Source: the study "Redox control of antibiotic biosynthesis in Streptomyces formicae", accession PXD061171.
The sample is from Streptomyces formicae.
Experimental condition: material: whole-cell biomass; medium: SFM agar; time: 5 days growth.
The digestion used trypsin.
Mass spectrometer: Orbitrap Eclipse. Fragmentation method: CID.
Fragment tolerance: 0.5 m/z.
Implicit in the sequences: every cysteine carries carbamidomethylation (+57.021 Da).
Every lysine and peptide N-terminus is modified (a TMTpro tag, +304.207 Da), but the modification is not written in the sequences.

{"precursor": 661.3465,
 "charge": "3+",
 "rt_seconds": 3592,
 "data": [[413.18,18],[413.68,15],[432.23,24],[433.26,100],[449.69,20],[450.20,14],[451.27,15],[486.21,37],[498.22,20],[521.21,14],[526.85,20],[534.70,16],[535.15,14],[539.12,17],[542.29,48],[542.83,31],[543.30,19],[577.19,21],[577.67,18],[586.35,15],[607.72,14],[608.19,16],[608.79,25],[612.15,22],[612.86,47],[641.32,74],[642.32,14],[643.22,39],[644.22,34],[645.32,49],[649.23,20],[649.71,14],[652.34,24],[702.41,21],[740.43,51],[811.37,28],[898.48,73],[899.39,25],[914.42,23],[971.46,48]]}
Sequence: QPDGPDGLSAVVEHTR
Conf.: near certain
Not ruled out: none
Elemental formula: C78[13C]7H137N23[15N]2O29
Monoisotopic mass: 1981.0190 Da
Error: -0.6 ppm
Intensity explained: 61%
Cleavages seen: 11 of 15
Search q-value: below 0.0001
Protein match: Malto-oligosyltrehalose trehalohydrolase (KY5_6305c, A0A291QIP3)
Protein's organism: Streptomyces formicae
Fragment ions:
413.18 y3
433.26 b1
449.69 y8 2+
534.70 y10 2+
542.29 y4
542.83 b8 2+
586.35 b9 2+
612.86 b10-H2O 2+
641.32 y5
642.32 y5 M+1
645.32 b3
702.41 b4
740.43 y6
811.37 y7
898.48 y8
899.39 y8 M+1
914.42 b6
971.46 b7